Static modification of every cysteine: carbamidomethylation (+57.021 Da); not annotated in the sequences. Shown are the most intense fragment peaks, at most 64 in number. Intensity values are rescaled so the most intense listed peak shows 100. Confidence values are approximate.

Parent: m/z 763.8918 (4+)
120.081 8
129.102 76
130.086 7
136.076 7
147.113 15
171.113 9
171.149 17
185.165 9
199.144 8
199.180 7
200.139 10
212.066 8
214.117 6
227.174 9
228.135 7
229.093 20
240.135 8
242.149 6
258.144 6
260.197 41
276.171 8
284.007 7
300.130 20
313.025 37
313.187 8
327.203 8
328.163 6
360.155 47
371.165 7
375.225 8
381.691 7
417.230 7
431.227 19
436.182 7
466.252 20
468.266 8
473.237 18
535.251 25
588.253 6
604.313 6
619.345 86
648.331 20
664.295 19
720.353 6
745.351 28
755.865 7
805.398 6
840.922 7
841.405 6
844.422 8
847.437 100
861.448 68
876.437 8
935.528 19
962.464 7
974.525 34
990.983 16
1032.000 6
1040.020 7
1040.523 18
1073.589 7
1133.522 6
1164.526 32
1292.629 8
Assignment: KEYGGLNVLVNNAAVAFKSDDPMPFDIK
Certainty: 0.99
Molecular formula: C138H214N34O42S | Monoisotopic mass: 3051.5376 Da | Precursor error: +0.2 ppm | Cleavages seen: 21 of 27 | Neutral mass: 3051.538 Da | Order not shown by the fragments: K1-E2, Y3-G5, S19-D20, P22-M23
Assigned peaks: 147.113 [y1], 260.197 [y2], 375.225 [y3], 619.345 [y5], 847.437 [y7], 962.464 [y8], 1164.526 [y10], 1292.629 [y11], 720.353 [y12 2+], 755.865 [y13 2+], 805.398 [y14 2+], 840.922 [y15 2+], 876.437 [y16 2+], 1040.020 [y19 2+], 258.144 [b2], 535.251 [b5], 648.331 [b6], 381.691 [b7 2+], 861.448 [b8], 431.227 [b8 2+], 974.525 [b9], 1073.589 [b10], 844.422 [b24 3+], 129.102 [y1-H2O], 130.086 [y1-NH3], 240.135 [b2-H2O], 745.351 [b7-NH3], 171.113 [int GL], 200.139 [int LN-CO], 214.117 [int NV], 228.135 [int LN], 229.093 [int NN], 242.149 [int AAV], 276.171 [int FK], 300.130 [int NNA], 313.187 [int AAVA], 327.203 [int LNV], 328.163 [int VNN], 360.155 [int PFD], 371.165 [int NNAA], 473.237 [int PFDI], 588.253 [int PMPFD], 120.081 [imm(F)], 136.076 [imm(Y)]

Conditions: The sample originates from Homo sapiens. Digestion of the proteins employed trypsin. How were the ions fragmented? By HCD.